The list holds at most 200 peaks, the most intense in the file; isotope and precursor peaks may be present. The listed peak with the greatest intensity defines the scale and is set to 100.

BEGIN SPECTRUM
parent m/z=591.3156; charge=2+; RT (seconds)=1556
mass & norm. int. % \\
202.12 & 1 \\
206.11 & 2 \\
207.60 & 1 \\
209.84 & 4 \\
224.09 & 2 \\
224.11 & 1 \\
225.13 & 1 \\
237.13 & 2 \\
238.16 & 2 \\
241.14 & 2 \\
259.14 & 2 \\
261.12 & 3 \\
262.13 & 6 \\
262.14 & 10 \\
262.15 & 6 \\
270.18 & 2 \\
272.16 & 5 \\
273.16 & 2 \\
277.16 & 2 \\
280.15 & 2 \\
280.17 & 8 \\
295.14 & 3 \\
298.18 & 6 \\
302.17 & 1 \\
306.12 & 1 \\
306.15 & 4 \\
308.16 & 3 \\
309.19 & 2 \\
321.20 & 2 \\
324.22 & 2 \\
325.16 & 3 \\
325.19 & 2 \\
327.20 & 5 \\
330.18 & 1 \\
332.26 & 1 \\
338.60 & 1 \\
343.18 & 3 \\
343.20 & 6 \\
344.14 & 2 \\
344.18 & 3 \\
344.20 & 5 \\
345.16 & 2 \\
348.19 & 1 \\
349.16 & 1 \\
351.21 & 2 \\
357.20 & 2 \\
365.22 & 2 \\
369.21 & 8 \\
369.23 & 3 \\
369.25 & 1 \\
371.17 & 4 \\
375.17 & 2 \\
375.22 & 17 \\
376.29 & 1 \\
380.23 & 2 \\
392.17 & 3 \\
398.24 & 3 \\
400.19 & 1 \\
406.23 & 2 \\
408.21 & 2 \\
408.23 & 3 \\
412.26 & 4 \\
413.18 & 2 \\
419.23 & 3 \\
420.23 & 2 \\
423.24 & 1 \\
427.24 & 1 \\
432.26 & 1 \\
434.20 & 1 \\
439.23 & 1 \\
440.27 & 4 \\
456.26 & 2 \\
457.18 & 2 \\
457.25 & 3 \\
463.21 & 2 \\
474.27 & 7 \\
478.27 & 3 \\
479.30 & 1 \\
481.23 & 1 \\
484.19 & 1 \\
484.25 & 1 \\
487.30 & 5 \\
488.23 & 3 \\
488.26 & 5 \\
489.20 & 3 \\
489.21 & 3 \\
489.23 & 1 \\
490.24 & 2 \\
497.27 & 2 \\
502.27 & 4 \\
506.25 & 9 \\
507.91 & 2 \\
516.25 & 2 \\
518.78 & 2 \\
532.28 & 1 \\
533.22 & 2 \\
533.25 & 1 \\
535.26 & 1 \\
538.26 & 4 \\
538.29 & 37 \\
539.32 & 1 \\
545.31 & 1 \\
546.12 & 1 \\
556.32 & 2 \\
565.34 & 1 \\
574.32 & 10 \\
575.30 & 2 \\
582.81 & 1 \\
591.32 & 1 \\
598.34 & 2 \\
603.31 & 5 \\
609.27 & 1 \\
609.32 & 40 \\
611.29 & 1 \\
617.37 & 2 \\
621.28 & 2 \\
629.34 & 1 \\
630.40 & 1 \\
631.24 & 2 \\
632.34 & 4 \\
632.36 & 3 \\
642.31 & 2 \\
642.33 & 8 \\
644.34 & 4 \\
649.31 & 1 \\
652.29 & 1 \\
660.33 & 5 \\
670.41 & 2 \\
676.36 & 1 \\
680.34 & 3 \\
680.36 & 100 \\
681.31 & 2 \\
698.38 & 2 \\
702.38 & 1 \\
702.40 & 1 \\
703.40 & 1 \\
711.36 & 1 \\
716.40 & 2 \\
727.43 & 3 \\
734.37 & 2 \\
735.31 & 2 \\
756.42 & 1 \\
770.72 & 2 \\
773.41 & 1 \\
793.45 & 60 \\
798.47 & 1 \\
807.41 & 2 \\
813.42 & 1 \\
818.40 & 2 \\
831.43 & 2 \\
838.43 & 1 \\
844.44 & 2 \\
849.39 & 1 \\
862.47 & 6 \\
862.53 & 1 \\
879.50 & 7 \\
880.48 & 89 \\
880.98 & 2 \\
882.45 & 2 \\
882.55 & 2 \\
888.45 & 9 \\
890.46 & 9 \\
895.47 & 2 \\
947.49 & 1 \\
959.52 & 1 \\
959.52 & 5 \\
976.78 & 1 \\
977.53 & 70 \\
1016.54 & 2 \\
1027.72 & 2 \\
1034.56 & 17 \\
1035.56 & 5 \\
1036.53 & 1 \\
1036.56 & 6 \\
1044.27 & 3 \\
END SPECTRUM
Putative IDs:
1. FGPSLAAYLDK | 99%
PTMs: none
Theoretical neutral mass: 1180.6128 Da
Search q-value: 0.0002
Observed mass: 1180.617 Da
Residues the ladder does not order: D10-K11
Marked peaks: y6 at 680.36, y8 at 880.48, y9 at 977.53, y7 at 793.45, y5 at 609.32, y4 at 538.29, y10 at 1034.56, y3 at 375.22, y2 at 262.14, internal PSLA at 369.21, a5 at 474.27, y10 M+2 at 1036.56, internal SLAA at 343.20, y8-H2O at 862.47, y10 M+1 at 1035.56, internal SLA at 272.16, internal PSLAAY at 603.31, y9-H2O at 959.52, b7 at 644.34, internal AAY at 306.15, b4-H2O at 371.17, b5 at 502.27, internal LAAY at 419.23, b8 at 807.41, y10-H2O at 1016.54, internal YL at 277.16, prec-NH3++ at 582.81, internal AYL at 348.19, b5-H2O at 484.25, prec++ at 591.32

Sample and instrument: Protease used: trypsin. Spectrometer: timsTOF Pro.